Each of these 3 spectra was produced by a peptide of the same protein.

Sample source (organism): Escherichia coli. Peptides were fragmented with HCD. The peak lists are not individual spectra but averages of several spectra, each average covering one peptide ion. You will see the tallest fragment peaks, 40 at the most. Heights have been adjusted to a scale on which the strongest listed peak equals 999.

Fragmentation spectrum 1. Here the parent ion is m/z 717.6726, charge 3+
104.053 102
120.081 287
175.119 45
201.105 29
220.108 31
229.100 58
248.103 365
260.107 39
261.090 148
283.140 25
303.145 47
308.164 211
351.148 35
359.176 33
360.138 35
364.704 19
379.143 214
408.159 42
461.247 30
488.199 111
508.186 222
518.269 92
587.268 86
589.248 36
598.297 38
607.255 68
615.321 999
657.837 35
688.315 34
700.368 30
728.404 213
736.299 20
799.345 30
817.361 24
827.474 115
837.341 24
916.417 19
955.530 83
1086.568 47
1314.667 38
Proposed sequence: (+43.01)-GFMEVETPMMQVIPGGASAR
Probability: 99%
Fragment ions: 104.053 -> imm M, 120.081 -> imm F, 175.119 -> y1, 201.105 -> internal PM-28, 220.108 -> a2, 229.100 -> internal PM, 248.103 -> b2, 260.107 -> internal MQ, 261.090 -> internal ME, 283.140 -> internal PGGA, 308.164 -> y7^2, 351.148 -> a3, 359.176 -> internal MQV, 360.138 -> internal PMM, 364.704 -> y8^2, 379.143 -> b3, 408.159 -> internal FME, 461.247 -> y5, 488.199 -> internal PMMQ, 508.186 -> b4, 518.269 -> y6, 587.268 -> internal PMMQV, 589.248 -> b5-18, 598.297 -> y7-17, 607.255 -> b5, 615.321 -> y7, 657.837 -> y13^2, 728.404 -> y8, 736.299 -> b6, 827.474 -> y9, 837.341 -> b7, 955.530 -> y10, 1086.568 -> y11, 1314.667 -> y13

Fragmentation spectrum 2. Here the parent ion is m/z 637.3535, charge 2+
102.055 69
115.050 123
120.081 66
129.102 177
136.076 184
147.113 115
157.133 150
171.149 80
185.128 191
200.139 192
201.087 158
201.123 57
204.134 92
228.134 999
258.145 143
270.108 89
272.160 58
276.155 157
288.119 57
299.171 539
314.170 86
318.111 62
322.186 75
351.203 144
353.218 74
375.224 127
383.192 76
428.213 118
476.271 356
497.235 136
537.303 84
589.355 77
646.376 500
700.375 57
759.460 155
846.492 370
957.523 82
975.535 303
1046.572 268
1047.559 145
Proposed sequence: (+43.01)-ALAESIGITVEK
Probability: 99%
Fragment ions: 102.055 -> imm E, 115.050 -> b1, 129.102 -> y1-18, 147.113 -> y1, 157.133 -> internal LA-28, 185.128 -> internal LA, 200.139 -> a2, 201.087 -> internal AE, 201.123 -> internal SI, 228.134 -> b2, 258.145 -> y2-18, 270.108 -> internal AES-18, 272.160 -> internal GIT, 276.155 -> y2, 288.119 -> internal AES, 299.171 -> b3, 314.170 -> internal LAE, 375.224 -> y3, 428.213 -> b4, 476.271 -> y4, 497.235 -> b5-18, 589.355 -> y5, 646.376 -> y6, 759.460 -> y7, 846.492 -> y8, 957.523 -> y9-18, 975.535 -> y9, 1046.572 -> y10, 1047.559 -> y10+i

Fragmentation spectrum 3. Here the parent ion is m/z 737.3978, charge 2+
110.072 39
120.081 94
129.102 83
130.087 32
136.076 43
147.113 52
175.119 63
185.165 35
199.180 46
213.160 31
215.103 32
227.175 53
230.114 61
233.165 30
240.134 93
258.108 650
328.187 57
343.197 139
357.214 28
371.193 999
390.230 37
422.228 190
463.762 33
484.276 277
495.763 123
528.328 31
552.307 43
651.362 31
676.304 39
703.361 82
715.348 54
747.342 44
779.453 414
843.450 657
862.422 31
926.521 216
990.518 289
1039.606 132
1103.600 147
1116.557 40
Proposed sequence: (+43.01)-DVILFPAM(+15.99)RPQK
Probability: 98%
Fragment ions: 120.081 -> imm F, 129.102 -> y1-18, 130.087 -> y1-17, 147.113 -> y1, 185.165 -> internal VI-28, 199.180 -> internal IL-28, 213.160 -> internal VI, 227.175 -> internal IL, 230.114 -> a2, 258.108 -> b2, 343.197 -> a3, 371.193 -> b3, 390.230 -> y7-64^2, 422.228 -> y7^2, 463.762 -> y8-64^2, 484.276 -> b4, 495.763 -> y8^2, 528.328 -> y4, 552.307 -> y9^2, 779.453 -> y7-64, 843.450 -> y7, 926.521 -> y8-64, 990.518 -> y8, 1039.606 -> y9-64, 1103.600 -> y9

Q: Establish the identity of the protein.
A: Lysine--tRNA ligase, heat inducible (lysU, P0A8N5).

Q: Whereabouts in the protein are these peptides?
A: GFMEVETPMMQVIPGGASAR (202-221), ALAESIGITVEK (353-364), DVILFPAMRPQK (494-505).

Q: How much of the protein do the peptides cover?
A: 44 of 505 residues; coverage 9%.